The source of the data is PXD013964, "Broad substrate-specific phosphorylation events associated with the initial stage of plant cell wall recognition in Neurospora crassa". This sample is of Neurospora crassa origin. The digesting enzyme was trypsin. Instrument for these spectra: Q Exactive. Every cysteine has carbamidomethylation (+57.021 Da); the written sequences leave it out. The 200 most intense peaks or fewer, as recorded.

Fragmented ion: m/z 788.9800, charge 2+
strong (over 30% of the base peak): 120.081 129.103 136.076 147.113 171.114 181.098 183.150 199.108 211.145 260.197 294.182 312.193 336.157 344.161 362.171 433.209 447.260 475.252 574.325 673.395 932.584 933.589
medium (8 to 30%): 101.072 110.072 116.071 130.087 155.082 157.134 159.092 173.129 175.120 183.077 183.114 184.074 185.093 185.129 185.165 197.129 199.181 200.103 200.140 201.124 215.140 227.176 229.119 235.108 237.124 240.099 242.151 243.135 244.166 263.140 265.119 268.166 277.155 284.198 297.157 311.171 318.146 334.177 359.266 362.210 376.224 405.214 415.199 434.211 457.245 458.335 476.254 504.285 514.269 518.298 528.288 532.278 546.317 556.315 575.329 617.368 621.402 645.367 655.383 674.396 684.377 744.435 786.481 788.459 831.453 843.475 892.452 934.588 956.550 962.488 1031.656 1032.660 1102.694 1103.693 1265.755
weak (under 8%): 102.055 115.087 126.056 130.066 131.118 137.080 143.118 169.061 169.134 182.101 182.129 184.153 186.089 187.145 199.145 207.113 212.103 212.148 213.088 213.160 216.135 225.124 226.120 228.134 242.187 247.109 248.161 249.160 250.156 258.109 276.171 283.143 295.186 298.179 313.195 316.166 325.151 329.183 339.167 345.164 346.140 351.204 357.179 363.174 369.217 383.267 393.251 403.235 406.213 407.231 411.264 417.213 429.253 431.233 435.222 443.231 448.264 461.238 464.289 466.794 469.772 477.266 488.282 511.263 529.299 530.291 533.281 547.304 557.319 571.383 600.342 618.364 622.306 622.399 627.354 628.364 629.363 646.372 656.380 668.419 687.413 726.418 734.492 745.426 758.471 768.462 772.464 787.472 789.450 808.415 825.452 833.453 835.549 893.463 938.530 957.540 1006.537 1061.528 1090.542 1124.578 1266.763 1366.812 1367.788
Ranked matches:
1. LPTYAVPTIYVVLK (0.90)
Chemical formula: C78H125N15O19; Monoisotopic mass: 1575.9276 Da; Error: +11.3 ppm; Matched intensity: 55%; Bonds covered: 11 of 13; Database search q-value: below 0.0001; Source protein: Alpha-aminoadipate reductase (lys-3, Q1K933); Organism: Neurospora crassa; Observed mass: 1575.945 Da
Annotation:
147.113 → y1
260.197 → y2
359.266 → y3
458.335 → y4
621.402 → y5
734.492 → y6
932.584 → y8
466.794 → y8^2
1031.656 → y9
1102.694 → y10
1265.755 → y11
1366.812 → y12
211.145 → b2
312.193 → b3
475.252 → b4
645.367 → b6
843.475 → b8
956.550 → b9
129.103 → y1-H2O
130.087 → y1-NH3
242.187 → y2-H2O
294.182 → b3-H2O
457.245 → b4-H2O
528.288 → b5-H2O
627.354 → b6-H2O
825.452 → b8-H2O
938.530 → b9-H2O
183.150 → a2
284.198 → a3
447.260 → a4
617.368 → a6
268.166 → AVP internal
298.179 → VPT internal
318.146 → TYA-H2O internal
334.177 → YAV internal
336.157 → TYA internal
344.161 → PTY-H2O internal
362.171 → PTY internal
362.210 → YVV internal
369.217 → AVPT internal
376.224 → IYV internal
411.264 → VPTI internal
431.233 → YAVP internal
433.209 → PTYA internal
435.222 → TYAV internal
532.278 → PTYAV internal
574.325 → PTIYV internal
673.395 → PTIYVV internal
136.076 → imm. Y
137.080 → imm. Y+i
184.153 → a2+i
212.148 → b2+i
295.186 → b3-H2O+i
313.195 → b3+i
345.164 → PTY-H2O internal+i
363.174 → PTY internal+i
434.211 → PTYA internal+i
448.264 → a4+i
476.254 → b4+i
533.281 → PTYAV internal+i
575.329 → PTIYV internal+i
646.372 → b6+i
674.396 → PTIYVV internal+i
933.589 → y8+i
934.588 → y8+2i
1032.660 → y9+i
1103.693 → y10+i
1266.763 → y11+i